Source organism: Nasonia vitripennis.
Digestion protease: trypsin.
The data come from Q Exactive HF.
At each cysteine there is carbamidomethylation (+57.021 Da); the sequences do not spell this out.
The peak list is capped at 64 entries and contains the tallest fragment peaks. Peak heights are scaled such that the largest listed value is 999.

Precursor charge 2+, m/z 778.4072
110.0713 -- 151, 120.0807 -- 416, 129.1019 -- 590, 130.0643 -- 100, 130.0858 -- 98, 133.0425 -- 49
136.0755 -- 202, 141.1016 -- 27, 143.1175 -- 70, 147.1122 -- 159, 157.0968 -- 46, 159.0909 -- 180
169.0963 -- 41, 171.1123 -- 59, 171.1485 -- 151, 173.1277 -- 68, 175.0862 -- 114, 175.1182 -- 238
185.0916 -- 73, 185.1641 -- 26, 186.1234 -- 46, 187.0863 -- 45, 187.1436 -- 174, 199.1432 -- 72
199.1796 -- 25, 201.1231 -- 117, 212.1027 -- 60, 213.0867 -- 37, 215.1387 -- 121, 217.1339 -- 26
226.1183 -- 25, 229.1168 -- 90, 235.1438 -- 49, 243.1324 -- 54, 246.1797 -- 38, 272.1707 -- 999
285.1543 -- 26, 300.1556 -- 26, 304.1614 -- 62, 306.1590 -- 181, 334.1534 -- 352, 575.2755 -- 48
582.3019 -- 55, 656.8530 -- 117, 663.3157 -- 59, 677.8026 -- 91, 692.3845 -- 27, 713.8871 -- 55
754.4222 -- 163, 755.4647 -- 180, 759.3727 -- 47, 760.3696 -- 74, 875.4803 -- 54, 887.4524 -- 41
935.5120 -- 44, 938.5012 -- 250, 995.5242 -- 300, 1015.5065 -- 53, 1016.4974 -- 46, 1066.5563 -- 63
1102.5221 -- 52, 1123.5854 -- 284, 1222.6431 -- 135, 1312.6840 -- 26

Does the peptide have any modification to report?
The answer is no.

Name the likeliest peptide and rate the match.
FWVGAGPSPSPQGIR
Confidence: secure, 99%
Close rivals: -

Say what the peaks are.
y1 = 175.1182; y7 = 754.4222; y9 = 938.5012; y10 = 995.5242; y11 = 1066.5563; y12 = 1123.5854; y13 = 1222.6431; b2 = 334.1534; a2 = 306.1590; int AGP = 226.1183; int VGAG = 285.1543; immonium F = 120.0807; immonium W = 159.0909

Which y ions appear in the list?
y1, y7, y9, y10, y11, y12 and y13.